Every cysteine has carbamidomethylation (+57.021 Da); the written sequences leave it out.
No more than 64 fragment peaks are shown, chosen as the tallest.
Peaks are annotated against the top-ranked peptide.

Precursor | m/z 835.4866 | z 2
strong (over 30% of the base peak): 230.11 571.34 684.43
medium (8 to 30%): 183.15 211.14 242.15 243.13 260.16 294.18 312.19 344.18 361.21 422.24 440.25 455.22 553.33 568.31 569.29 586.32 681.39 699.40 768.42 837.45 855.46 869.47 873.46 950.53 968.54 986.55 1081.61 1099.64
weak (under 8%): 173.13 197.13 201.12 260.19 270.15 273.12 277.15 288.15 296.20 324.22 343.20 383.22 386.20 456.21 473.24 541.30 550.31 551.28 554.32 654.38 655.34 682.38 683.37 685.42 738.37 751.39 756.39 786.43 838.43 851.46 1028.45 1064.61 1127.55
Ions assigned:
260.16 y2 +QL
361.21 y3 +T
571.34 y5 +PL
684.43 y6 +L
201.12 b2 +LS
586.32 b6
699.40 b7 +I
786.43 b8 +S
986.55 b10 +TV
1099.64 b11 +L
242.15 y2-H2O
243.13 y2-NH3
343.20 y3-H2O
344.18 y3-NH3
553.33 y5-H2O
554.32 y5-NH3
296.20 b3-H2O
383.22 b4-H2O
568.31 b6-H2O
569.29 b6-NH3
681.39 b7-H2O
682.38 b7-NH3
768.42 b8-H2O
869.47 b9-H2O
968.54 b10-H2O
1081.61 b11-H2O
173.13 a2
183.15 int LP-CO
211.14 int LP
230.11 int TQ
270.15 int SLS-H2O
273.12 int SNA
288.15 int SLS
294.18 int PLT-H2O
312.19 int PLT
386.20 int LSNA
440.25 int PLTQ
First choice: LSLSNAISTVLPLTQL, confident
PTMs: none | Molecular formula: C75H132N18O24 | Calculated monoisotopic mass: 1668.9662 Da | Mass error: -4.5 ppm | Backbone bonds with an ion: 8 of 15 | Peptide ends: one end was not made by the enzyme | Order taken from the database: L1-S2, L3-A6, T9-V10, P12-L13, Q15-L16

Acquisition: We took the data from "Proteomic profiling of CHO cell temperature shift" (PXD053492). Source species: Cricetulus griseus. Enzyme used for proteolysis: trypsin. For these measurements the instrument was Orbitrap Eclipse and fragmentation was done by HCD.